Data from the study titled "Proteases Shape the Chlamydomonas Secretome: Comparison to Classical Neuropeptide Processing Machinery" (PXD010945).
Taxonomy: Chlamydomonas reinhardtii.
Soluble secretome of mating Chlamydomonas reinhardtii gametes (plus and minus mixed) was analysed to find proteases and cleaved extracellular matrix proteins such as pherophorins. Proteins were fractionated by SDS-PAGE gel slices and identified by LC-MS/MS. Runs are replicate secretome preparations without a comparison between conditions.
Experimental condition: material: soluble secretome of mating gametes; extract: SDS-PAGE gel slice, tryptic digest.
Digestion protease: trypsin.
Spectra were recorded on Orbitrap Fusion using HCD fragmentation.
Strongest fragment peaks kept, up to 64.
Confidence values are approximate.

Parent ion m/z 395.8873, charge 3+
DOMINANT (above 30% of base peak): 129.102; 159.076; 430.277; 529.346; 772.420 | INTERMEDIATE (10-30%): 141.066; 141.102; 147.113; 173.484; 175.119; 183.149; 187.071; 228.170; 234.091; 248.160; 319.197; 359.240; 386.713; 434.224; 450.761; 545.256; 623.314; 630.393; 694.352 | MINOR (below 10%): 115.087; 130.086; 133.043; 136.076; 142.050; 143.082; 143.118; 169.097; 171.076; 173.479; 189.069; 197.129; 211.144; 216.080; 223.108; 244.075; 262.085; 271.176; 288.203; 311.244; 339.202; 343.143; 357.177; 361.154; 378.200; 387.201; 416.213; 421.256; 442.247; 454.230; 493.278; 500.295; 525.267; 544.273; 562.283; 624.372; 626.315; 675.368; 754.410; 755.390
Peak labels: 147.113 -> y1 +K | 248.160 -> y2 +T | 319.197 -> y3 +A | 434.224 -> y4 +D | 562.283 -> y5 +Q | 675.368 -> y6 +L | 772.420 -> y7 +P | 386.713 -> y7++ | 450.761 -> y8++ +K | 500.295 -> y9++ +V | 187.071 -> b2 +DA | 624.372 -> b6 | 129.102 -> y1-H2O | 130.086 -> y1-NH3 | 416.213 -> y4-H2O | 544.273 -> y5-H2O | 545.256 -> y5-NH3 | 754.410 -> y7-H2O | 755.390 -> y7-NH3 | 378.200 -> y7-NH3++ | 442.247 -> y8-NH3++ | 493.278 -> b5-H2O | 159.076 -> a2 | 339.202 -> internal-PLQ | 357.177 -> internal-LQD | 454.230 -> internal-PLQD | 525.267 -> internal-PLQDA | 626.315 -> internal-PLQDAT
Peptide call: DAVKPLQDATK (0.99)
Modifications: none
Calculated mass: 1184.6401 Da
Error: -0.0 ppm
Explained intensity: 55%
Looks chimeric with: C(cam)TVAALR/2 at m/z 395.72, with 175.119 -> y1 | 262.085 -> b2 | 288.203 -> y2 | 359.240 -> y3 | 361.154 -> b3 | 430.277 -> y4 | 529.346 -> y5 | 630.393 -> y6